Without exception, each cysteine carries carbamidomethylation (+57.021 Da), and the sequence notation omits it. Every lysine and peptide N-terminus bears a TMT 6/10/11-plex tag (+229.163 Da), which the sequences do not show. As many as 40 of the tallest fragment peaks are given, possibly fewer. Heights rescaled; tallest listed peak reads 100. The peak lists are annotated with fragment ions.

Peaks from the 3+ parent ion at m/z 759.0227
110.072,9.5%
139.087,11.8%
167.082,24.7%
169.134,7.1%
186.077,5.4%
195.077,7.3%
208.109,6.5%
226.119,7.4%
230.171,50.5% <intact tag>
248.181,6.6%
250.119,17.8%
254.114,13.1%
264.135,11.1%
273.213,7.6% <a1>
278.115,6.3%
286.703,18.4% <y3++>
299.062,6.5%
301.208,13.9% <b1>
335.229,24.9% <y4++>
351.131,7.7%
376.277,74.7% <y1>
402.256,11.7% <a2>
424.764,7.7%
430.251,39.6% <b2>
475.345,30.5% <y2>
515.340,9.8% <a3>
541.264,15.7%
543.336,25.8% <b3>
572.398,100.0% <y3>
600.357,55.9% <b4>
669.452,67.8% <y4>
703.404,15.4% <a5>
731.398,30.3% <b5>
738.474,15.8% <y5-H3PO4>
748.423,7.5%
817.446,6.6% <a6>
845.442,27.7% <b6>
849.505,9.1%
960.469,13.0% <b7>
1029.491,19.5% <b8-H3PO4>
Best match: AELGMNDS(ph)PSQS(ph)PPVK - very likely; else AELGMNDSPS(ph)QS(ph)PPVK - long shot
Formula: C85[13C]8H155N21[15N]2O36P2S; Calculated monoisotopic mass: 2274.0410 Da; Bonds covered: 11 of 15; Protein: Acetyl-coenzyme A synthetase, cytoplasmic (Acss2, Q9QXG4); Protein positions: 256-271; Precursor neutral mass: 2274.046 Da; Residues the ladder does not order: S8-S12

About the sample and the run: The biological source of the sample is Mus musculus. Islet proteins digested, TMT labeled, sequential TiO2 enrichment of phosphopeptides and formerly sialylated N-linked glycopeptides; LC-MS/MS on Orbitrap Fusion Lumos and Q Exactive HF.